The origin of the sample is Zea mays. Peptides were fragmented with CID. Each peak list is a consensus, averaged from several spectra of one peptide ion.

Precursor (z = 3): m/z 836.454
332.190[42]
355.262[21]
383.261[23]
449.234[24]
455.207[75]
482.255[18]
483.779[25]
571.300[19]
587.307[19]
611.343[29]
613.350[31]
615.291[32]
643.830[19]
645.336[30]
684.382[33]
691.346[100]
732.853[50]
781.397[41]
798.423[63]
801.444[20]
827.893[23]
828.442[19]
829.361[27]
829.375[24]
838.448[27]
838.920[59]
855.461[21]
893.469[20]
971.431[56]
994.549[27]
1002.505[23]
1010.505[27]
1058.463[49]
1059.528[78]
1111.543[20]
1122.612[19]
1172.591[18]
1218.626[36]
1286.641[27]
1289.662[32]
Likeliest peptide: IASDLLANPVQVNIGNTDQLVANK
Confidence: strong, 90%
Elemental formula: C108H183N31O37 | Share of listed intensity explained: 34% | Cleavages seen: 10 of 23
Peak identities: {"y3": 332.190, "b5-H2O": 482.255, "b6": 613.350, "y12(2+)": 643.830, "b7": 684.382, "b8-NH3": 781.397, "b8": 798.423, "y16(2+)": 855.461, "b10": 994.549, "y9": 1002.505, "y10": 1059.528, "b11": 1122.612, "y11": 1172.591, "y12": 1286.641}